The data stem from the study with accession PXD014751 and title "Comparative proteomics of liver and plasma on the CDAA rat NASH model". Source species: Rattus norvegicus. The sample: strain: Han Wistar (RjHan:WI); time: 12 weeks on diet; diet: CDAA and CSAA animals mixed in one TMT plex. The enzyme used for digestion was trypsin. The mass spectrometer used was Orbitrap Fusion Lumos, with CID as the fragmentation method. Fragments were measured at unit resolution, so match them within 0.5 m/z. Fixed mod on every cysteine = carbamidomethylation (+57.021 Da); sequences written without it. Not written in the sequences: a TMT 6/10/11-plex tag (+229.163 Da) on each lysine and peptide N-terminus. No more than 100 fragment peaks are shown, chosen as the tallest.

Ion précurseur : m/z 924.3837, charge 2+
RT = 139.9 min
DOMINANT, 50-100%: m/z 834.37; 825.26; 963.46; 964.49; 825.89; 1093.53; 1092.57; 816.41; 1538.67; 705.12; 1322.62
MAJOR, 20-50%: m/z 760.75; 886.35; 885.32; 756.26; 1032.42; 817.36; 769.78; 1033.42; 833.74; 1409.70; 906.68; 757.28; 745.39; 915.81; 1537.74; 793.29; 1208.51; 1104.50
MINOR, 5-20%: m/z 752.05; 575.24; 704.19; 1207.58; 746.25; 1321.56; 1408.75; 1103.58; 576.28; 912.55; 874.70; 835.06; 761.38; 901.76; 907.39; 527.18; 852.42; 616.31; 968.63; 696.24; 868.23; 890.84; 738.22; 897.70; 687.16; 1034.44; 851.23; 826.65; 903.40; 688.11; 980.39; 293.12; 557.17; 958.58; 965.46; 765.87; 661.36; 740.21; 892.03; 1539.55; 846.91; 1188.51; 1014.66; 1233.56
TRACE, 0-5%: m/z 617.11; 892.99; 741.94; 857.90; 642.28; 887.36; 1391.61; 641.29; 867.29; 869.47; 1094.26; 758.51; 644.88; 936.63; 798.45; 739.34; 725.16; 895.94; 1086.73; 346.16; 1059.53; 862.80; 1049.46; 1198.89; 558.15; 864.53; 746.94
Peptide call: AADEEAFEDNSEEY (confident, 99%)
Mods: only the fixed ones
Chemical formula: C75[13C]4H111N16[15N]O34
Calculated mass: 1846.7584 Da
Mass error: -3.0 ppm
Bond coverage: 9 of 13
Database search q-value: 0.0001
Organism: Rattus norvegicus
Identified fragments: b7 (963.46), b8 (1092.57), b6 (816.41), y7 (885.32), y6 (756.26), y8 (1032.42), b6 iso1 (817.36), b5 (745.39), b12 (1537.74), b9 (1207.58), b10 (1321.56), b11 (1408.75), y9 (1103.58), y4 (527.18), b4 (616.31), y7-NH3 (868.23), y6-H2O (738.22), y2-H2O (293.12), b11-NH3 (1391.61), y5 (641.29), y7-H2O (867.29), b6-H2O (798.45)